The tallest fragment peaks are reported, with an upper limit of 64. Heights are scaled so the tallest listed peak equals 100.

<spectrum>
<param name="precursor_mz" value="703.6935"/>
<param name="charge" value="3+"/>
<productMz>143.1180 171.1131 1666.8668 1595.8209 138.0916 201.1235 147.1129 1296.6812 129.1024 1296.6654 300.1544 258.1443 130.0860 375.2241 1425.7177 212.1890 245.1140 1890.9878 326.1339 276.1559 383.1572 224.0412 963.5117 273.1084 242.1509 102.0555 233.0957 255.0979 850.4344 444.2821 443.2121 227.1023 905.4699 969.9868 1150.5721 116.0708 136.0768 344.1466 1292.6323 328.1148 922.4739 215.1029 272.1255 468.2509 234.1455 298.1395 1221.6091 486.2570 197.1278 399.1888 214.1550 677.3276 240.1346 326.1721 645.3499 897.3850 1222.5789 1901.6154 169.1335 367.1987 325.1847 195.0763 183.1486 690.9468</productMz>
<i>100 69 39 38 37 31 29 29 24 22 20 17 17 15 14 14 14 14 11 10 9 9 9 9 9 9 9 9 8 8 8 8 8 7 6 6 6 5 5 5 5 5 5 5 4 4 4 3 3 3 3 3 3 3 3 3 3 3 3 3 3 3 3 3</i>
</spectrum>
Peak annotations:
102.0555	immonium E
129.1024	y1-H2O
130.0860	y1-NH3
143.1180	a2
147.1129	y1
169.1335	int. PV-CO
171.1131	b2
197.1278	int. PV
215.1029	int. E[Methyl]A
227.1023	int. EP
242.1509	int. AGI
245.1140	int. EE[Methyl]-CO
255.0979	int. EE[Methyl]-H2O
258.1443	y2-H2O
272.1255	int. E[Methyl]AG
273.1084	int. EE[Methyl]
276.1559	y2
300.1544	b3
326.1339	int. EE[Methyl]A-H2O
326.1721	int. EPV
344.1466	int. EE[Methyl]A
375.2241	y3
443.2121	b4
905.4699	y16^2
969.9868	y17^2
1296.6812	y11
1425.7177	y12
1595.8209	y14
1666.8668	y15
Matches: {"AVEE[Methyl]AGIEPVDRPEIDVEK": 0.90}
Modified residues: methylation on E4
Molecular formula: C91H149N23O34
Precursor error: -2.4 ppm
Intensity explained: 67%
Bonds covered: 9 of 18
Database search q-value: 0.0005
Protein's organism: Bacillus subtilis
Stretches of unproven order: A1-V2, G6-I7, P9-D16

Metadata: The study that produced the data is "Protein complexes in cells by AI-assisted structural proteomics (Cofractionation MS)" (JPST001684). The specimen is from Bacillus subtilis subsp. subtilis str. 168. Sample details: strain: 168. Protein cleavage by trypsin. Tandem mass spectra were obtained on Q Exactive.